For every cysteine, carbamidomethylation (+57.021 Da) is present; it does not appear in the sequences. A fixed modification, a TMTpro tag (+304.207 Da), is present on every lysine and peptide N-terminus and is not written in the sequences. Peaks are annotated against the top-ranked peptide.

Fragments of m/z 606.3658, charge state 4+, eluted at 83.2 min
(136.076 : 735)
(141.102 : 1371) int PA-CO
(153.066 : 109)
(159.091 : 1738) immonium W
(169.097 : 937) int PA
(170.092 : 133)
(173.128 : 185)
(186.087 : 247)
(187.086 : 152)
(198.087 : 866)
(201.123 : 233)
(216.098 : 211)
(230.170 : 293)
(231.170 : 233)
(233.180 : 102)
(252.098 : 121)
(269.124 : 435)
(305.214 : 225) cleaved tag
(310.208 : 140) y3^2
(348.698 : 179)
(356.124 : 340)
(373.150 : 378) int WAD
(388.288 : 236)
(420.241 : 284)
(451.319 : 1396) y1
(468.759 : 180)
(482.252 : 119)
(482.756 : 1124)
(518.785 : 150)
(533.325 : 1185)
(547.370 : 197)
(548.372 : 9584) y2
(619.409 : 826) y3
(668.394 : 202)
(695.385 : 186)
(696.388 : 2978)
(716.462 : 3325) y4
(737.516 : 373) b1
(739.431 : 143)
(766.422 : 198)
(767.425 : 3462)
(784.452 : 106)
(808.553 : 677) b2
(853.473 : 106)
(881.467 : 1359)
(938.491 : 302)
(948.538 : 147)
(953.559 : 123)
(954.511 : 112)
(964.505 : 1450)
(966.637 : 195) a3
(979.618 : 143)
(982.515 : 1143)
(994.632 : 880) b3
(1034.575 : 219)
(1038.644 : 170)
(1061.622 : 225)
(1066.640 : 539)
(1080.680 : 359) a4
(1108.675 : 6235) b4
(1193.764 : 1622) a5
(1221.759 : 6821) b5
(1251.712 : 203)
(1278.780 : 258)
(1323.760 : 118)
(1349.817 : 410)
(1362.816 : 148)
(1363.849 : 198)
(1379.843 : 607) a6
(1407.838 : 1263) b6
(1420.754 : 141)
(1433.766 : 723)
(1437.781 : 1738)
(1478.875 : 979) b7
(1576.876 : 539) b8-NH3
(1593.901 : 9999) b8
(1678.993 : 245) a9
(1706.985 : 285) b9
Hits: {"KAWNIWADIPAPK": "firm"}
Mods: only the fixed ones
Elemental formula: C97[13C]21H183N21[15N]6O26
Theoretical neutral mass: 2421.4354 Da
Precursor mass error: -0.5 ppm
Intensity explained: 67%
Bonds covered: 12 of 12
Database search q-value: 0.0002
Protein's organism: Rattus norvegicus
Measured neutral mass: 2421.434 Da

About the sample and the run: Organism of origin: Rattus norvegicus. Experimental condition: material: hippocampus; time: young adult (8 weeks old at start); tmt mix: ethanol gavage and water gavage rats; fraction: 22. Protease for the digest: trypsin. Analysis was carried out on Q Exactive HF.